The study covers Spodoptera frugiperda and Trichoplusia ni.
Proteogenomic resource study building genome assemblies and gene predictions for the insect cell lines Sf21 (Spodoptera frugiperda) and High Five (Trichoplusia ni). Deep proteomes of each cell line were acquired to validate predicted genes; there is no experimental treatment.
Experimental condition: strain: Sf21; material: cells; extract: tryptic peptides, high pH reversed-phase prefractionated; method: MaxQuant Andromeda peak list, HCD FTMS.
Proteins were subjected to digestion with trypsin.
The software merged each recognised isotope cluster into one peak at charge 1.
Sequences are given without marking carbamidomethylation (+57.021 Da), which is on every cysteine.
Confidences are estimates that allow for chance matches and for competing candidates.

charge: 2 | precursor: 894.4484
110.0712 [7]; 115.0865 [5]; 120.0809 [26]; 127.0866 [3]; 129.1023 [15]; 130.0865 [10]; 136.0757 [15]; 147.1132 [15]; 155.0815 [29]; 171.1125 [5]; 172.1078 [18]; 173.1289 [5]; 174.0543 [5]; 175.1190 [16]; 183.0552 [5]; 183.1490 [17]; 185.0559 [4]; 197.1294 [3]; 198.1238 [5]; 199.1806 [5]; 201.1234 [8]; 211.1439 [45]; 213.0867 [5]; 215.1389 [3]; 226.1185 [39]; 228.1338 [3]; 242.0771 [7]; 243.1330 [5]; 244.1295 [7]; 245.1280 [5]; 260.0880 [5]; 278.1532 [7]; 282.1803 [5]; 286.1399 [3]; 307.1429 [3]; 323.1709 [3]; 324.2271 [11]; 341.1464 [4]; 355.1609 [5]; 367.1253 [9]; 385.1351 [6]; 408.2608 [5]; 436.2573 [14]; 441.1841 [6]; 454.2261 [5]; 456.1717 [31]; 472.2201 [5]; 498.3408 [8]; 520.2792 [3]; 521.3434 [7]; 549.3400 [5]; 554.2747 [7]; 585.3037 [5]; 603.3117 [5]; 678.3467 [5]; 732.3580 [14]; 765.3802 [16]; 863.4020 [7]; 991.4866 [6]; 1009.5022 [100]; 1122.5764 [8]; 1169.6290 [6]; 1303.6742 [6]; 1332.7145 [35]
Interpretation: N(+0.98)DPGAPLIPFSGTLEMK (confidence 0.98)
PTMs: deamidation on N1
Theoretical neutral mass: 1786.8811 Da
Precursor error: +0.6 ppm
Matched intensity: 53%
Backbone bonds with an ion: 9 of 16
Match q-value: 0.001
Observed mass: 1786.882 Da
Peak labels: 120.0809 F immonium | 129.1023 y1-H2O | 130.0865 y1-NH3 | 147.1132 y1 | 226.1185 internal PGA | 278.1532 y2 | 282.1803 internal APL | 323.1709 internal PGAP | 324.2271 internal PLI | 341.1464 internal DPGA | 367.1253 b4-H2O | 385.1351 b4 | 436.2573 internal PGAPL | 456.1717 b5 | 520.2792 y4 | 549.3400 internal PGAPLI | 603.3117 y5-H2O | 678.3467 y6 | 765.3802 y7 | 991.4866 y9-H2O | 1009.5022 y9 | 1122.5764 y10 | 1332.7145 y12